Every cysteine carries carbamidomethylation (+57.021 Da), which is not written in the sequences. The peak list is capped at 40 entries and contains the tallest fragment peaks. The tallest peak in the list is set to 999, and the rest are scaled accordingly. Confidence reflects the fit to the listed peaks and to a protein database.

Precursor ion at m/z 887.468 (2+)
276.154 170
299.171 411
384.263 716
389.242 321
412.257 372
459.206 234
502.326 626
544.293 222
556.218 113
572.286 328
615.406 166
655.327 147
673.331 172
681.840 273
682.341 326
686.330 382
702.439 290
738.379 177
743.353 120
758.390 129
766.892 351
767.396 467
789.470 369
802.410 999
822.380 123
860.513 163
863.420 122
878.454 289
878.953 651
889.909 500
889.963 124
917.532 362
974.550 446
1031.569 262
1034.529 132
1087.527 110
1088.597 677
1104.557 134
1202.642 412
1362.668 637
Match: IETNNDANISSIIIEK
Probability: 90%
Modifications: none
Chemical formula: C75H128N20O29
Cleavages seen: 7 of 15
Neutral mass: 1772.921 Da
Assignments:
878.953 → precursor-NH3^2+
502.326 → y4
1202.642 → y11
299.171 → internal ANI
789.470 → y7
389.242 → y3
702.439 → y6
878.454 → precursor-H2O^2+
276.154 → y2
615.406 → y5

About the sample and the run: The analysed material came from Adineta vaga. Sample conditions: material: whole animal soluble protein extract. The digesting enzyme was trypsin. The measurements were made on timsTOF Pro.